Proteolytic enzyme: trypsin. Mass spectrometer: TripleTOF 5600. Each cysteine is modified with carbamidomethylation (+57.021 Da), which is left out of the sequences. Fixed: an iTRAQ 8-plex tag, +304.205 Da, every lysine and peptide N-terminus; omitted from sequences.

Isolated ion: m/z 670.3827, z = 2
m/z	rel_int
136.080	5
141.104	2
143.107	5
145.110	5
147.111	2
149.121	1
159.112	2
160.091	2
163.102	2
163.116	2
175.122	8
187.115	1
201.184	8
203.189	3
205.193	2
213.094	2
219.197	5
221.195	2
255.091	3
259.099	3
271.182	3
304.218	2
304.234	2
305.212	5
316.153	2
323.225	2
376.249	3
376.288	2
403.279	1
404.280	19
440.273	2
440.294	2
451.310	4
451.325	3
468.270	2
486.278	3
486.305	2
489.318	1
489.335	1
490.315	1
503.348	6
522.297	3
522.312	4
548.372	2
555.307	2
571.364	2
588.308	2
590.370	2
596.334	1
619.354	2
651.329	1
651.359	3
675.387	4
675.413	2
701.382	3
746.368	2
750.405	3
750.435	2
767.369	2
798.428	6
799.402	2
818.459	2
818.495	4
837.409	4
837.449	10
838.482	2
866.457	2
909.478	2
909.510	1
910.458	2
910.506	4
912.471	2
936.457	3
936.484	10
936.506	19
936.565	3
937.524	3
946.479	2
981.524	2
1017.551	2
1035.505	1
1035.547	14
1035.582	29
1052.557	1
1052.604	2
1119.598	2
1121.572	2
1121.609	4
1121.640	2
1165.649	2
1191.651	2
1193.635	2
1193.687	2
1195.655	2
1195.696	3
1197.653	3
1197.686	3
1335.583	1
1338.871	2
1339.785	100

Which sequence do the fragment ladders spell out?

From precursor m/z 670.3827 and charge 2+, the neutral mass comes to 1338.751 Da.

y series read C-terminus first; origin at water plus a proton (19.018):
y1 175.122: +156.104 = R
y(n) 522.297: +347.175 = an unassigned stretch
y(n) 651.359: +129.062 = E
y(n) 837.449: +186.090 = tentatively W, or S + V, order unknown
y(n) 936.506: +99.057 = V
Difference between MH+ and the last y ion: 403.25 = V with the terminal +304.21

Series: b; read from: N-terminus; start: a proton (1.007):
b1 404.280: +403.273 = V with the terminal +304.21
b2 503.348: +99.068 = V
b3 590.370: +87.022 = S
b5 818.495: +228.125 = tentatively D + L/I, or E + V, order unknown
b7 1052.604: +234.109 = tentatively A + Y, or F + S, or H + P, order unknown
From the end of the b ladder to the whole peptide (MH+, less water): 269.14 = an unassigned stretch

From b 590.370, y 651.359 and the neutral mass: 99.04 = V
From b 1052.604, y 175.122 and the neutral mass: 113.04 = L/I

These singly charged ions give only part of the sequence: VVSVE[gap 234.109]LR. Each L may be isoleucine.

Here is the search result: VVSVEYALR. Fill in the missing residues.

234.109 Da is YA, whose residues add up to 234.100.
Whole peptide: calculated 1338.781 Da, measured 1338.751.

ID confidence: 0.99
Ions assigned: y1 at 175.122; y4 at 522.297; y5 at 651.359; y6 at 750.405; y7 at 837.449; y8 at 936.506; b1 at 404.280; b2 at 503.348; b3 at 590.370; b5 at 818.495; b7 at 1052.604; y2-17 at 271.182; a1 at 376.288; precursor at 1339.785; cleaved tag at 305.212